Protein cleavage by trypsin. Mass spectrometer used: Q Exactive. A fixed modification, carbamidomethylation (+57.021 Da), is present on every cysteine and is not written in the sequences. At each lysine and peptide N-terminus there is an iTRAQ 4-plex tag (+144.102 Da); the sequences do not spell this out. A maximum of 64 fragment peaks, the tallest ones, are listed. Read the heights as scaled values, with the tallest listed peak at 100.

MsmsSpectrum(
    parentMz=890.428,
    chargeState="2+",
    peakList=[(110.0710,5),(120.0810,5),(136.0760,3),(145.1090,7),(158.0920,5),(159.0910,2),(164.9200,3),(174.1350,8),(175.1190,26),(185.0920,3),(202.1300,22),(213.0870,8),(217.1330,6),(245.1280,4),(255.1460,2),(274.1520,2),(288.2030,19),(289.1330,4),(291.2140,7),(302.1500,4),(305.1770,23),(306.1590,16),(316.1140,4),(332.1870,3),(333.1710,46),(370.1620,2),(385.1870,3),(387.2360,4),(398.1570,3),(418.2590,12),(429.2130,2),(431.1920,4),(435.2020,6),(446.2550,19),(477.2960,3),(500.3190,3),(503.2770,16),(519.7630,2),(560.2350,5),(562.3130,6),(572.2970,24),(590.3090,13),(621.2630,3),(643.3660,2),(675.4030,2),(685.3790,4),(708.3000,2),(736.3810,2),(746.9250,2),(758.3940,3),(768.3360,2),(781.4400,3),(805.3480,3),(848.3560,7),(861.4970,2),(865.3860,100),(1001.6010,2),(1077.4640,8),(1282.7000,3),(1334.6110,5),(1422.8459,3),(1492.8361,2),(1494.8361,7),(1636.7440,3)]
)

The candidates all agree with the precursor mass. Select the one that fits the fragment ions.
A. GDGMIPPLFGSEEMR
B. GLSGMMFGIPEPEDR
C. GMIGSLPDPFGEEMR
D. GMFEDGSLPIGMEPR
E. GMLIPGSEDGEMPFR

Answer: C

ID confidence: 99%
Assignments:
immonium F: 120.08
tag ion: 145.11
y1-NH3: 158.09
a1: 174.14
y1: 175.12
int(PD-CO): 185.09
b1: 202.13
int(PD): 213.09
int(PF-CO): 217.13
int(PF): 245.13
y2-NH3: 289.13
int(PFG): 302.15
a2: 305.18
y2: 306.16
int(GEE): 316.11
b2: 333.17
a3: 418.26
int(PFGE): 431.19
y3: 435.20
b3: 446.26
b4: 503.28
int(PFGEE): 560.24
a5: 562.31
b5-H2O: 572.30
b5: 590.31
y5: 621.26
b6-H2O: 685.38
y6: 768.34
y7-NH3: 848.36
y7: 865.39
y9: 1077.46
y12: 1334.61